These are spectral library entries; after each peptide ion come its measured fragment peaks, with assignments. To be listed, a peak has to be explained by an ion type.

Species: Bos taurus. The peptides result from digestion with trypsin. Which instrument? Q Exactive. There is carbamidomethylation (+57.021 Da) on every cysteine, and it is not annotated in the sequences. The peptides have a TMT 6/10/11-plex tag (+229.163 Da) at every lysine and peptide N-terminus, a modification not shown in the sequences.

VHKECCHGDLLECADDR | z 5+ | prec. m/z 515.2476
• 102.055(13) <imm. E>
• 110.071(20) <imm. H>
• 112.087(2) <imm. R-NH3>
• 133.043(21) <imm. C(cam)>
• 158.092(4) <y1-NH3>
• 175.119(22) <y1>
• 230.170(9) <tag ion>
• 273.119(3) <y2-NH3>
• 290.145(35) <y2>
• 310.114(5) <internal HGD>
• 318.624(3) <y5²⁺>
• 329.238(2) <b1>
• 405.172(18) <y3>
• 412.281(2) <b3²⁺>
• 470.577(5) <b7³⁺>
• 476.209(18) <y4>
• 476.804(3) <b4²⁺>
• 489.585(7) <b8³⁺>
• 527.927(100) <b9³⁺>
• 556.820(3) <b5²⁺>
• 565.621(23) <b10³⁺>
• 603.316(4) <b11³⁺>
• 619.215(2) <y5-NH3>
• 636.239(14) <y5>
• 636.832(7) <b6²⁺>
• 646.332(3) <b12³⁺>
• 705.363(2) <b7²⁺>
• 747.269(4) <y6-H2O>
• 765.284(4) <y6>
• 791.387(9) <b9²⁺>
Confidence: 99%

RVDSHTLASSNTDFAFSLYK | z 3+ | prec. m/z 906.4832
• 110.071(90) <imm. H>
• 120.081(37) <imm. F>
• 136.076(40) <imm. Y>
• 230.171(87) <tag ion>
• 376.276(76) <y1>
• 412.735(12) <b5²⁺>
• 454.254(16) <b6-H2O²⁺>
• 463.256(25) <b6²⁺>
• 519.799(33) <b7²⁺>
• 539.340(72) <y2>
• 555.317(39) <b8²⁺>
• 589.830(11) <b9-H2O²⁺>
• 598.836(13) <b9²⁺>
• 600.367(32) <b3>
• 652.424(32) <y3>
• 699.371(25) <b11²⁺>
• 739.457(70) <y4>
• 798.899(23) <b13-NH3²⁺>
• 807.409(100) <b13²⁺>
• 880.944(29) <b14²⁺>
• 886.524(52) <y5>
• 900.808(18) <precursor-NH3³⁺>
• 916.464(27) <b15²⁺>
• 1104.625(20) <y7>
• 1219.653(12) <y8>
Confidence: 99%

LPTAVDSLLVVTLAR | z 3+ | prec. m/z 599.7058
• 158.092(20) <y1-NH3>
• 175.119(63) <y1>
• 229.130(14) <y2-NH3>
• 230.170(100) <tag ion>
• 315.261(13) <a1>
• 343.253(38) <b1>
• 460.286(30) <y4>
• 541.352(18) <b3>
• 559.356(73) <y5>
• 612.390(87) <b4>
• 658.424(73) <y6>
• 711.457(22) <b5>
• 771.506(52) <y7>
• 826.485(29) <b6>
• 895.514(48) <b7-H2O>
• 913.524(40) <b7>
• 1026.598(14) <b8>
Confidence: 99%